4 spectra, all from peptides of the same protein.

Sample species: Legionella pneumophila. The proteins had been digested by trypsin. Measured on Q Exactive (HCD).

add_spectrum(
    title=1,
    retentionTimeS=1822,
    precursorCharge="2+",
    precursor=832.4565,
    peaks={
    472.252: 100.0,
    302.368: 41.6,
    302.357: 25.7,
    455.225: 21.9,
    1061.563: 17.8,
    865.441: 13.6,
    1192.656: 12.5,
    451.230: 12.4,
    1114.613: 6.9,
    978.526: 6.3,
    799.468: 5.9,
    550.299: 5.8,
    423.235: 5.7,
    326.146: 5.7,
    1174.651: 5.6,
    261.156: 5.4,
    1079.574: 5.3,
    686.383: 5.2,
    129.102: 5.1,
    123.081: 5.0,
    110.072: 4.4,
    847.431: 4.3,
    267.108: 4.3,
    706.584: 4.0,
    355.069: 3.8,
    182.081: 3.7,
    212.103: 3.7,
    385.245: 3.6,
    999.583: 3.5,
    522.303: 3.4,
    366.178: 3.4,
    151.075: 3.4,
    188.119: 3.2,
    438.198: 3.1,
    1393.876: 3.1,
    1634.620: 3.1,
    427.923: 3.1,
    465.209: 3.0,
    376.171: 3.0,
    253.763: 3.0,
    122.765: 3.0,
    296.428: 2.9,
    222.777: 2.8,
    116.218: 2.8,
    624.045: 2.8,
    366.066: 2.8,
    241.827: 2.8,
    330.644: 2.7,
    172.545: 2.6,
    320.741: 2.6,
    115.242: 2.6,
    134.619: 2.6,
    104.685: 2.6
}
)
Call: LAEHVDSLITIPNNK, probability 0.99
Peak assignments: y4 at 472.252, y4-NH3 at 455.225, b10-H2O at 1061.563, b8 at 865.441, b11 at 1192.656, b4 at 451.230, y10 at 1114.613, b9 at 978.526, y7 at 799.468, b5 at 550.299, a4 at 423.235, internal PNN at 326.146, b11-H2O at 1174.651, y2 at 261.156, b10 at 1079.574, y6 at 686.383, y1-H2O at 129.102, immonium H at 110.072, b8-H2O at 847.431, internal EH at 267.108, internal PN at 212.103, y9 at 999.583, a5 at 522.303, internal EHV at 366.178

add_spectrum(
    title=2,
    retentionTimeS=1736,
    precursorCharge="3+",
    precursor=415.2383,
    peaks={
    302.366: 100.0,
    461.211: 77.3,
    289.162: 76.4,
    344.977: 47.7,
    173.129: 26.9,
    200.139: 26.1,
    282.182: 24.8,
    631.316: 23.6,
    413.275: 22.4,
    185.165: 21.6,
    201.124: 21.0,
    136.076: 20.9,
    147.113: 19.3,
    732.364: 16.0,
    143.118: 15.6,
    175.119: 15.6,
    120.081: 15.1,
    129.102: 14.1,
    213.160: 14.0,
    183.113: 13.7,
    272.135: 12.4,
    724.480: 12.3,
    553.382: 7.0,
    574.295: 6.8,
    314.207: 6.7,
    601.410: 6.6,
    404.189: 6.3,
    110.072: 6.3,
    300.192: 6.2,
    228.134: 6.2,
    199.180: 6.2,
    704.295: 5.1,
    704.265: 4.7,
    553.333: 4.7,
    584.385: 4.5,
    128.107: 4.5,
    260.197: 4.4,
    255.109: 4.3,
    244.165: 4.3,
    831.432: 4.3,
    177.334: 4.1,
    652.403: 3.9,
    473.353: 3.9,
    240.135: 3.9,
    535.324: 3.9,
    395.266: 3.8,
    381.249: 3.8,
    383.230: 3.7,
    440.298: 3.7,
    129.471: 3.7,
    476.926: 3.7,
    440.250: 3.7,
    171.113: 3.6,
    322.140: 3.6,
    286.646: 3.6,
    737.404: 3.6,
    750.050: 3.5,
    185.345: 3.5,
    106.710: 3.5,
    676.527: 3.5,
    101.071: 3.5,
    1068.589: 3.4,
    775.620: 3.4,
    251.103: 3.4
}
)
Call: VTVIVTGLGDNR, probability 0.99
Peak assignments: y4 at 461.211, y2 at 289.162, a2 at 173.129, b3-H2O at 282.182, y6 at 631.316, b4 at 413.275, internal VI-CO at 185.165, b2 at 201.124, y7 at 732.364, internal GL-CO at 143.118, y1 at 175.119, internal VI at 213.160, b2-H2O at 183.113, y2-NH3 at 272.135, y5 at 574.295, internal TVI at 314.207, y3 at 404.189, b3 at 300.192, internal GLG at 228.134, y8 at 831.432, b7-H2O at 652.403, b4-H2O at 395.266, internal GL at 171.113

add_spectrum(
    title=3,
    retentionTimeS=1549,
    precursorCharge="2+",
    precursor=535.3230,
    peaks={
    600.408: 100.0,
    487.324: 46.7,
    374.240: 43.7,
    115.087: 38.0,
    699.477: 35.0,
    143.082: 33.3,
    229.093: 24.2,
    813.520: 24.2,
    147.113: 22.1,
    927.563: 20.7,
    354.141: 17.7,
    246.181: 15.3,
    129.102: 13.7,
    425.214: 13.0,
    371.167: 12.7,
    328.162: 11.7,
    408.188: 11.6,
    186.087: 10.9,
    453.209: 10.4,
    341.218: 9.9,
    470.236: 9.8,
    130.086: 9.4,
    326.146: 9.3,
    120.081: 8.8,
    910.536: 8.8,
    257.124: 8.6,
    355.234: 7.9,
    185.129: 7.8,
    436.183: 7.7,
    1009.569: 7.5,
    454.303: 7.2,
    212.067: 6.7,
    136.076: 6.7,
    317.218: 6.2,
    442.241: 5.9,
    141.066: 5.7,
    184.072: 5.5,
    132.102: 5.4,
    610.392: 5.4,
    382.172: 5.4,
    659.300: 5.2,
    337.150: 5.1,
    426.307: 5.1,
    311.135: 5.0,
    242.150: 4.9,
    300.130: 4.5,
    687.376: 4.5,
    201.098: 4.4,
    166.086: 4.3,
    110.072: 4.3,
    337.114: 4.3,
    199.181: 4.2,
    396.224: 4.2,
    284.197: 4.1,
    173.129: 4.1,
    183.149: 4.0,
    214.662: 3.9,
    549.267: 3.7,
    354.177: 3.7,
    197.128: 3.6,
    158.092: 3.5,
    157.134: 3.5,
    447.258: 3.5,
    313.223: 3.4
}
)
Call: AANNVLLGAVK, probability 0.99
Peak assignments: y6 at 600.408, y5 at 487.324, y4 at 374.240, a2 at 115.087, y7 at 699.477, b2 at 143.082, internal NN at 229.093, y8 at 813.520, y1 at 147.113, y9 at 927.563, b4-NH3 at 354.141, y2 at 246.181, y1-H2O at 129.102, b4 at 371.167, internal NNV at 328.162, internal AN at 186.087, b5-NH3 at 453.209, internal LGAV at 341.218, b5 at 470.236, y1-NH3 at 130.086, y9-NH3 at 910.536, b3 at 257.124, internal LLGA at 355.234, y3 at 317.218, a5 at 442.241, internal LGA at 242.150, internal ANN at 300.130, internal NN-CO at 201.098, internal LLG at 284.197, internal AN-CO at 158.092

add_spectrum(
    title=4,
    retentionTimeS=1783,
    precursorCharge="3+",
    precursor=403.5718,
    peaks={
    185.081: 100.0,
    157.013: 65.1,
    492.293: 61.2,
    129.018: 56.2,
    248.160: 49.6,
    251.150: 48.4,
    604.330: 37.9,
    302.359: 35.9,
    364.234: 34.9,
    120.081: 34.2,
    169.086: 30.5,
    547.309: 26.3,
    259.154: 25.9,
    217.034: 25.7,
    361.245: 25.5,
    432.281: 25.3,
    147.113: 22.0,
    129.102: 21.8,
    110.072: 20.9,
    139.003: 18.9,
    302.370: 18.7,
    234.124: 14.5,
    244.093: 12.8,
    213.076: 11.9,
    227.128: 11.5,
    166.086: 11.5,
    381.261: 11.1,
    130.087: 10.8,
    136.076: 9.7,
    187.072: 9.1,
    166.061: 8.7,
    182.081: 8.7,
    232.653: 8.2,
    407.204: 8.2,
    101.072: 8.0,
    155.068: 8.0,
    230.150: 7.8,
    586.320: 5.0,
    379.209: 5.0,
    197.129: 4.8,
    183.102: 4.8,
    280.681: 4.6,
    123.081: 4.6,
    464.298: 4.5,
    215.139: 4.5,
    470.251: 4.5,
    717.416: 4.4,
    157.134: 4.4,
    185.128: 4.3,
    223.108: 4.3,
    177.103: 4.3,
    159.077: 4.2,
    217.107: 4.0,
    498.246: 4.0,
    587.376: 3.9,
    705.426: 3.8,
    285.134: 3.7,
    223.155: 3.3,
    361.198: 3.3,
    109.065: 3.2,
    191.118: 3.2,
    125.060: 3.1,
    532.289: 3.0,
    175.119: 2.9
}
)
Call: IHIQLGDALTK, probability 0.99
Peak assignments: b4 at 492.293, y2 at 248.160, b2 at 251.150, y6 at 604.330, b3 at 364.234, y5 at 547.309, y3 at 361.245, y4 at 432.281, y1 at 147.113, y1-H2O at 129.102, immonium H at 110.072, internal GDA at 244.093, y1-NH3 at 130.087, immonium Q at 101.072, y2-H2O at 230.150, y6-H2O at 586.320, internal HIQ at 379.209, a4 at 464.298, y7 at 717.416, a2 at 223.155

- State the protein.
  Cell division protein FtsZ (ftsZ, A0A2S6EV62).

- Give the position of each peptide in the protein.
  IHIQLGDALTK (59-69), LAEHVDSLITIPNNK (156-170), AANNVLLGAVK (187-197), VTVIVTGLGDNR (311-322).

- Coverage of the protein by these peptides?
  49 of 400 residues; coverage 12%.